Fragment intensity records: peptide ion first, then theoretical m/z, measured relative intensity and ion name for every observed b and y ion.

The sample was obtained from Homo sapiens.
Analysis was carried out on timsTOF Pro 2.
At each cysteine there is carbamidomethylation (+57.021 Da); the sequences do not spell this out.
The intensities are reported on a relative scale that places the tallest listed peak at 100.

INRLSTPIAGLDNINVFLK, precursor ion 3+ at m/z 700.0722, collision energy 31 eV
- 391.73=49 = b7^2
- 407.27=81 = y3
- 448.27=100 = b8^2
- 483.79=69 = b9^2
- 497.32=29 = b4
- 506.33=58 = y4
- 512.30=84 = b10^2
- 568.84=82 = b11^2
- 584.35=45 = b5
- 602.34=78 = y11^2
- 620.38=67 = y5
- 626.36=57 = b12^2
- 683.38=99 = b13^2
- 685.40=44 = b6
- 707.41=71 = y13^2
- 733.46=59 = y6
- 782.45=54 = b7
- 801.45=38 = y15^2
- 846.48=74 = b16^2
- 847.50=38 = y7
- 895.54=63 = b8
- 962.53=99 = y8
- 966.57=79 = b9
- 1023.59=43 = b10
- 1075.61=29 = y9
- 1132.64=71 = y10
- 1136.68=32 = b11
- 1203.67=36 = y11
- 1251.71=15 = b12
- 1365.75=22 = b13

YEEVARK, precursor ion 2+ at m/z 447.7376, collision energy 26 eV
- 293.11=30 = b2
- 374.25=46 = y3
- 422.16=61 = b3
- 473.32=67 = y4
- 602.36=91 = y5
- 731.40=100 = y6
- 748.36=40 = b6

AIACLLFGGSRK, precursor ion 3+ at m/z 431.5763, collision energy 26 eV
- 303.21=34 = y2
- 416.20=36 = b4
- 447.27=53 = y4
- 504.29=100 = y5
- 519.28=45 = y9^2
- 529.28=48 = b5
- 554.80=46 = y10^2
- 611.34=24 = y11^2
- 651.36=86 = y6
- 764.44=62 = y7
- 877.53=80 = y8
- 1037.56=45 = y9

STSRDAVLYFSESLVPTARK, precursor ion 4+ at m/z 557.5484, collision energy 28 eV
- 276.12=31 = b3
- 286.68=29 = y5^2
- 303.21=15 = y2
- 374.25=20 = y3
- 432.22=22 = b4
- 436.27=11 = y8^2
- 475.30=17 = y4
- 497.25=35 = b9^2
- 500.79=34 = y9^2
- 544.31=51 = y10^2
- 547.25=20 = b5
- 572.35=100 = y5
- 617.84=69 = y11^2
- 618.28=43 = b6
- 671.42=22 = y6
- 699.37=65 = y12^2
- 717.35=38 = b7
- 755.92=31 = y13^2
- 784.50=22 = y7
- 830.44=21 = b8
- 871.54=25 = y8
- 993.50=14 = b9
- 1000.58=21 = y9
- 1087.61=5 = y10
- 1140.57=21 = b10
- 1234.68=8 = y11

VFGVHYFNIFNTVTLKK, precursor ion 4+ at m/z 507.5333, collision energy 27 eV
- 489.34=51 = y4
- 689.46=93 = y6
- 803.50=40 = y7
- 850.42=62 = b7
- 950.57=62 = y8
- 964.47=11 = b8
- 1077.55=100 = b9

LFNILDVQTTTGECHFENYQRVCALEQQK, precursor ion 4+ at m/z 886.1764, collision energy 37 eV
- 261.16=60 = b2
- 375.20=81 = b3
- 403.23=44 = y3
- 488.29=100 = b4
- 532.27=62 = y4
- 601.37=99 = b5
- 630.33=59 = y10^2
- 716.39=54 = y6
- 716.40=28 = b6
- 768.88=73 = y12^2
- 815.47=39 = b7
- 833.40=61 = y13^2
- 943.52=39 = b8
- 975.47=54 = y15^2
- 975.49=69 = y8
- 1055.48=45 = y16^2
- 1120.00=65 = y17^2
- 1131.59=5 = y9
- 1148.52=46 = y18^2
- 1199.04=42 = y19^2
- 1249.56=46 = y20^2
- 1364.12=49 = y22^2
- 1413.65=59 = y23^2
- 1471.16=48 = y24^2
- 1527.71=42 = y25^2

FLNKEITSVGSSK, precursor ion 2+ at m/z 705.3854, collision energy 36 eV
- 261.16=51 = b2
- 375.20=46 = b3
- 378.20=64 = y4
- 503.30=64 = b4
- 564.30=76 = y6
- 632.34=41 = b5
- 665.35=56 = y7
- 745.42=66 = b6
- 778.43=36 = y8
- 846.47=45 = b7
- 907.47=100 = y9
- 1035.57=15 = y10
- 1149.61=48 = y11